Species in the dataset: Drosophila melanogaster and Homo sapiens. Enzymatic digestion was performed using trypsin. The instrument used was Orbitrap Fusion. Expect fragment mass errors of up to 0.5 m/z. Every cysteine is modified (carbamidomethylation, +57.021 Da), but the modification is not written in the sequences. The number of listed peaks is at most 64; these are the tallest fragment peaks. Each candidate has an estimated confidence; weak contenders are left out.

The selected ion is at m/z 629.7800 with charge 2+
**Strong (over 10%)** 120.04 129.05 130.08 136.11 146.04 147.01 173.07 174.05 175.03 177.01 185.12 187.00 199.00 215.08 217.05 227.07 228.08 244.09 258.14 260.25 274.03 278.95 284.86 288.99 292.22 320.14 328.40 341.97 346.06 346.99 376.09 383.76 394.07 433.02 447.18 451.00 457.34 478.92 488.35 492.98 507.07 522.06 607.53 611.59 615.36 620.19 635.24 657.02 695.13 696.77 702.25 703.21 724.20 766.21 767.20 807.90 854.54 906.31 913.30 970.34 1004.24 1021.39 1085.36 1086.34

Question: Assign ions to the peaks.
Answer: 260.25 [y2 +IK], 488.35 [y4 +DI], 635.24 [y5 +M[Oxidation]], 766.21 [y6 +M], 383.76 [y6^2+], 913.30 [y7 +F], 457.34 [y7^2+], 970.34 [y8 +G], 1085.36 [y9 +D], 174.05 [b1 +[Acetyl]-M], 288.99 [b2 +D], 346.06 [b3 +G], 492.98 [b4 +F], 129.05 [y1-H2O], 146.04 [a1], 120.04 [immonium F], 767.20 [y6 13C], 1086.34 [y9 13C]

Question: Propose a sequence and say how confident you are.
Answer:
* [Acetyl]-MDGFMM[Oxidation]DIIK | 0.95

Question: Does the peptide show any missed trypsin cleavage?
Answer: None were missed.